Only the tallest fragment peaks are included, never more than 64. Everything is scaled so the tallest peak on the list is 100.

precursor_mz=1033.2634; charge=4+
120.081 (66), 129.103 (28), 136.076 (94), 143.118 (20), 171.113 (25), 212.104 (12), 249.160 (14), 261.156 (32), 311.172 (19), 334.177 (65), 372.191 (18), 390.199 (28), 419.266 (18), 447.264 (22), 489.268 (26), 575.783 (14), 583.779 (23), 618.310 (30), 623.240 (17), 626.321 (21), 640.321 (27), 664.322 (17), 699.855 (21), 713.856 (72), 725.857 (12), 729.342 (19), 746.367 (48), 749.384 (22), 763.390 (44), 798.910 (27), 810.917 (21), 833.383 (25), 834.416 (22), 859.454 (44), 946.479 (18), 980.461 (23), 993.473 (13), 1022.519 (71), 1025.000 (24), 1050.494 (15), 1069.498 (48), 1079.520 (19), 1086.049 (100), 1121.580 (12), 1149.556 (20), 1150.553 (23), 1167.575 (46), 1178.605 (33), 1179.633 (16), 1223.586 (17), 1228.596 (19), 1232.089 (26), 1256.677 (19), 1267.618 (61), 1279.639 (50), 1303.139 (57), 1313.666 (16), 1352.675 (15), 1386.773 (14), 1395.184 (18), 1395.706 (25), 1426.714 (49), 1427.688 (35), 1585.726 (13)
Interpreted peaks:
261.156	y2+ +NK
390.199	y3+ +E
489.268	y4+ +V
618.310	y5+ +E
859.454	y7+ +LQ
1022.519	y8+ +Y
1121.580	y9+ +V
1178.605	y10+ +G
1585.726	y13+ +DEY
1086.049	y18++
1167.575	y19++ +Y
1232.089	y20++ +E
1267.618	y21++ +A
1303.139	y22++ +A
1352.675	y23++ +V
1228.596	y32+++
171.113	b2+ +VA
334.177	b3+ +Y
447.264	b4+ +L
746.367	b7+ +PSD
1069.498	b10+ +HDA
583.779	b11++ +P
1279.639	b12+ +L
640.321	b12++
1426.714	b13+ +F
713.856	b13++
763.390	b14++ +V
798.910	b15++ +A
834.416	b16++ +A
1395.184	b25++
129.103	y1-H2O+
372.191	y3-H2O+
729.342	y6-NH3+
1223.586	y20-NH3++
143.118	a2+
419.266	a4+
212.104	internal PN
311.172	internal PNV
623.240	internal PSDHDA
120.081	Imm-F
136.076	Imm-Y
Sequences that fit:
1) VAYLPSDHDAPLFVAAEYPNVFKDEYGVYLQEVENK [99%]
Mods: none | Chemical formula: C192H277N43O59 | Monoisotopic mass: 4128.9997 Da | Error: +6.0 ppm | Bonds covered: 23 of 35 | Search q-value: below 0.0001 | Protein match: Conserved hypothetical Archael protein (MMP1260, Q6LXT7) | Residues: 37-72 | Neutral mass: 4129.024 Da | Stretches of unproven order: V1-A2, P5-D7, H8-A10, P19-K23, D24-E25, L30-Q31, N35-K36

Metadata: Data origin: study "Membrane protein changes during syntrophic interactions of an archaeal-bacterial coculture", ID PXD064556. Organisms in this study: Nitratidesulfovibrio vulgaris str. Hildenborough and Methanococcus maripaludis S2. Conditions of this sample: treatment: monoculture; material: whole cells; medium: CCMA medium, anaerobic, 37 °C; time: stationary phase. Protein digestion was performed with trypsin. Measured on Orbitrap Exploris 480 (HCD).